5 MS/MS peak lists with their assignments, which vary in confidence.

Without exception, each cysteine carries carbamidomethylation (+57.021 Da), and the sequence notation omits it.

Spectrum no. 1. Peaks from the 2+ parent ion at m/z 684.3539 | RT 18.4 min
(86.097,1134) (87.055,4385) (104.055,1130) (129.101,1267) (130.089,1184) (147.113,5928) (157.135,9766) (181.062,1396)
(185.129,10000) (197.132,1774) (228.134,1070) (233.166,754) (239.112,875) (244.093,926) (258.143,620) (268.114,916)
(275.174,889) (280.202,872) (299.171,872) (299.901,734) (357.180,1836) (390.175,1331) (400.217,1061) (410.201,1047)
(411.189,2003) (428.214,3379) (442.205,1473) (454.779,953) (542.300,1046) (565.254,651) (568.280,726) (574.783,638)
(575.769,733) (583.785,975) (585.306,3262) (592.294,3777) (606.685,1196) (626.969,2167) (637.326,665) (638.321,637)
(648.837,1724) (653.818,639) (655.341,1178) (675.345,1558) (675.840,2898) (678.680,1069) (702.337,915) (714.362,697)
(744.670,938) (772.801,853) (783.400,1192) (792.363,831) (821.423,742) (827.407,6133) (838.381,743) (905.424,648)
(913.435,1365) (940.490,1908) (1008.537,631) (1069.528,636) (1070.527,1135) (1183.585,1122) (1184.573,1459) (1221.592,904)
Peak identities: 147.113: y1 | 275.174: y2 | 585.306: y4 | 357.180: y5++ | 827.407: y6 | 940.490: y7 | 1069.528: y8 | 1183.585: y9 | 592.294: y9++ | 648.837: y10++ | 185.129: b2 | 299.171: b3 | 428.214: b4 | 655.341: b6 | 783.400: b7 | 1221.592: b10 | 129.101: y1-H2O | 130.089: y1-NH3 | 258.143: y2-NH3 | 568.280: y4-NH3 | 583.785: y9-NH3++ | 410.201: b4-H2O | 411.189: b4-NH3 | 637.326: b6-H2O | 638.321: b6-NH3 | 913.435: b8-NH3 | 157.135: a2 | 400.217: a4 | 675.345: precursor-H2O++ | 675.840: precursor-NH3++ | 228.134: LN internal | 244.093: NE internal | 390.175: NQF internal | 86.097: Imm-L/I | 87.055: Imm-N
Peptide: ALNEINQFYQK, secure

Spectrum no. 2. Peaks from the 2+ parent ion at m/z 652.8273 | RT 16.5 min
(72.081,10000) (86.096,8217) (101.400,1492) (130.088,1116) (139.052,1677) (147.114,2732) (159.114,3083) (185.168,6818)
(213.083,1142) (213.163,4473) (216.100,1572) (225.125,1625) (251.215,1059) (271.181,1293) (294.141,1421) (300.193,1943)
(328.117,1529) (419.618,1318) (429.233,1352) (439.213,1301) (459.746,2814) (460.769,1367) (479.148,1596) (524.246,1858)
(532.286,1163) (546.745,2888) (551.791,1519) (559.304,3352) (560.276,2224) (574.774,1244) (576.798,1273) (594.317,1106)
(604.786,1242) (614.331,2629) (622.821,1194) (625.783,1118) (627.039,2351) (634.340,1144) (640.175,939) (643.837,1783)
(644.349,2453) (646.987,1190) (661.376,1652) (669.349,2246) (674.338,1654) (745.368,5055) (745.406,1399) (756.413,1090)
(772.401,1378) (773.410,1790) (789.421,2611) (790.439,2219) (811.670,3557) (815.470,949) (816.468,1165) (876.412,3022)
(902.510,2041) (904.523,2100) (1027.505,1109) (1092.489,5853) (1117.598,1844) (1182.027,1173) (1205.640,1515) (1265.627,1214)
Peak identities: 147.114: y1 | 745.368: y7 | 876.412: y8 | 1092.489: y10 | 546.745: y10++ | 213.163: b2 | 300.193: b3 | 429.233: b4 | 560.276: b5 | 130.088: y1-NH3 | 185.168: a2 | 328.117: PDD internal | 72.081: Imm-V | 86.096: Imm-L/I
Peptide: LVSEMPDDSLAK, probable

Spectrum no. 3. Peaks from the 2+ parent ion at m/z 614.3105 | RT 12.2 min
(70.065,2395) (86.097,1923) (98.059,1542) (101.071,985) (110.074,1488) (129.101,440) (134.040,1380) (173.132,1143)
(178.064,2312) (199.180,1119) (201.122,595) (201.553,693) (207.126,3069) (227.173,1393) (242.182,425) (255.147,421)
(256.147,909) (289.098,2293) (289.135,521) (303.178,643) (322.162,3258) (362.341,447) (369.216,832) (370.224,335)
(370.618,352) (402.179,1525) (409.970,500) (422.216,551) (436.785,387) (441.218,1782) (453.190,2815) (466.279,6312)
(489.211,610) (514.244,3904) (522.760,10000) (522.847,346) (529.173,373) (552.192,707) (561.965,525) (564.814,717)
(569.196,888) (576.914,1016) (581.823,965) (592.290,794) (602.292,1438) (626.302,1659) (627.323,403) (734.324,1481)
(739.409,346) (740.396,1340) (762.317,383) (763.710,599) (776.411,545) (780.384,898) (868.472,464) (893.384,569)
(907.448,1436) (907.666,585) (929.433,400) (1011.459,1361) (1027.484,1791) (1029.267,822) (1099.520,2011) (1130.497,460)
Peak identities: 369.216: y3 | 466.279: y4 | 626.302: y5 | 1027.484: y8 | 514.244: y8++ | 201.122: b2 | 489.211: b4 | 602.292: b5 | 762.317: b6 | 255.147: y2-NH3 | 734.324: a6 | 402.179: CQI internal | 70.065: Imm-P | 86.097: Imm-L/I | 101.071: Imm-Q
Peptide: TVCQICPPPR, favoured

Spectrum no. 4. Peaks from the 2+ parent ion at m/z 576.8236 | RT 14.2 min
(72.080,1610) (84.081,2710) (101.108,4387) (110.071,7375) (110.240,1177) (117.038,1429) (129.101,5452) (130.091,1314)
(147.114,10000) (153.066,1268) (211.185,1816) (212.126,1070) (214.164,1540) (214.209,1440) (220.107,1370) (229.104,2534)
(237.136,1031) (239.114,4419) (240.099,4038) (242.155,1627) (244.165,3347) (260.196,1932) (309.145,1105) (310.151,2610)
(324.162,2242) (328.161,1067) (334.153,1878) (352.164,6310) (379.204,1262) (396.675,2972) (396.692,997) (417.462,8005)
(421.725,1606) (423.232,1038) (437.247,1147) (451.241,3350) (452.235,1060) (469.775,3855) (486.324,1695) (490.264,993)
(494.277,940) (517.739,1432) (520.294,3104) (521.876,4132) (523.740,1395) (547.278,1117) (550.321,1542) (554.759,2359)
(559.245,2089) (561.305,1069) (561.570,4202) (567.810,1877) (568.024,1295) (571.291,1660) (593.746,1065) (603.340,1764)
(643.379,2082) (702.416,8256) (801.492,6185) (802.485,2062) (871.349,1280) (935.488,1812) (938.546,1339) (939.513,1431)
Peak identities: 147.114: y1 | 490.264: y5 | 603.340: y6 | 702.416: y7 | 801.492: y8 | 938.546: y9 | 469.775: y9++ | 520.294: y10++ | 352.164: b3 | 935.488: b9 | 129.101: y1-H2O | 334.153: b3-H2O | 324.162: a3 | 567.810: precursor-H2O++ | 72.080: Imm-V | 84.081: Imm-K-NH3 | 101.108: Imm-K | 110.071: Imm-H
Peptide: (+42.01)-ATHVVLNTGAK, secure

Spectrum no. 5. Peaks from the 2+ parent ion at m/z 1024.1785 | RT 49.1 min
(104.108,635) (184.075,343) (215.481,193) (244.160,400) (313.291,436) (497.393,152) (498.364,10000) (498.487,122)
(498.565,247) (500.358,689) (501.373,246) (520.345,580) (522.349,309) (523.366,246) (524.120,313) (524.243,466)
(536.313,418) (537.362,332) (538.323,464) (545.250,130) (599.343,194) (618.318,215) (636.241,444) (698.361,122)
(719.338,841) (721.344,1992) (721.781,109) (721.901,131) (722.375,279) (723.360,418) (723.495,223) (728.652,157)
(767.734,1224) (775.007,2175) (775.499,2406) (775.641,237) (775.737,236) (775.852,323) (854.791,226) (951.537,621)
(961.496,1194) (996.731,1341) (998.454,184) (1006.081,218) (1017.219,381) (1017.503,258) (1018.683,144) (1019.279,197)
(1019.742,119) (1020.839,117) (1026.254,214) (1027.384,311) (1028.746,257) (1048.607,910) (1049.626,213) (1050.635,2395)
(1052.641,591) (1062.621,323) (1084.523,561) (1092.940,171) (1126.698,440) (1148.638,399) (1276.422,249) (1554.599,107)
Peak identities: none
Peptide: no peptide assigned

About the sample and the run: Biological source: Equus caballus. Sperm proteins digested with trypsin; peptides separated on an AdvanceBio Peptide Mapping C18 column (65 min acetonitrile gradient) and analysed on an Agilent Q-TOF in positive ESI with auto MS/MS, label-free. Enzyme: trypsin. The method of fragmentation was CID.